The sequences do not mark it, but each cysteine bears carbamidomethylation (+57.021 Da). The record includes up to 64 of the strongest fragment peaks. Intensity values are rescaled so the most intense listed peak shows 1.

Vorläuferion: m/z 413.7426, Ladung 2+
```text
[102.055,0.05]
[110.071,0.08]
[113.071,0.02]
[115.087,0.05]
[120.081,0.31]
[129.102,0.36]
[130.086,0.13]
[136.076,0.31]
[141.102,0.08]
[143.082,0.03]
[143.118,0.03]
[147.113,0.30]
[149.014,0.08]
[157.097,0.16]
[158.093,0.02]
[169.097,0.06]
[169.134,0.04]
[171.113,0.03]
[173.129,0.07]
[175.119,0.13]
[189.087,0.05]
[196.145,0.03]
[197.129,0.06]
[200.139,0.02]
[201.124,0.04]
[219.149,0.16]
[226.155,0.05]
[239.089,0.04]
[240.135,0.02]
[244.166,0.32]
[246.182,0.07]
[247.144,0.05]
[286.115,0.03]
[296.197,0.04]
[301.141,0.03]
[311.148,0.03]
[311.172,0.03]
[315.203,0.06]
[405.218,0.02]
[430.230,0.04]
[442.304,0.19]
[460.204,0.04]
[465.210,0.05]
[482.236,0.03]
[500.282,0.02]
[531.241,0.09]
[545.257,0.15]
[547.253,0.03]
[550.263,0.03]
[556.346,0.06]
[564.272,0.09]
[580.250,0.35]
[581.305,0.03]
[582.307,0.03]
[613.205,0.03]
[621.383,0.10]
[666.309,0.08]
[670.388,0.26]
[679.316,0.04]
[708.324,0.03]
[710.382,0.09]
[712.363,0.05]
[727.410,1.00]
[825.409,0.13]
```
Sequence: VGNNPVVK (confidence 99%)
Mods: none
Chemical formula: C36H63N11O11
Theoretical neutral mass: 825.4709 Da
Precursor error: -0.2 ppm
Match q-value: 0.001
Neutral mass: 825.471 Da
Order not shown by the fragments: none
Annotation: 129.102 a2, 130.086 y1-NH3, 147.113 y1, 157.097 b2, 169.134 PV-CO internal, 197.129 PV internal, 246.182 y2, 286.115 GNN internal, 296.197 PVV internal, 311.172 NPV internal, 442.304 y4, 465.210 b5-NH3, 482.236 b5, 556.346 y5, 564.272 b6-NH3, 581.305 b6, 670.388 y6, 710.382 y7-NH3, 727.410 y7

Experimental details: The biological material was derived from Nicotiana benthamiana. The sample: material: leaf nuclear fractions and isolated Cajal bodies; extract: fluorescence-activated sorted nuclei and particles, crosslink reversed; method: label-free, Orbitrap Exploris 480, top20 HCD; pooled peak list. The proteins had been digested by trypsin. Fragment peaks have been charge-reduced to 1+ wherever their charge could be determined.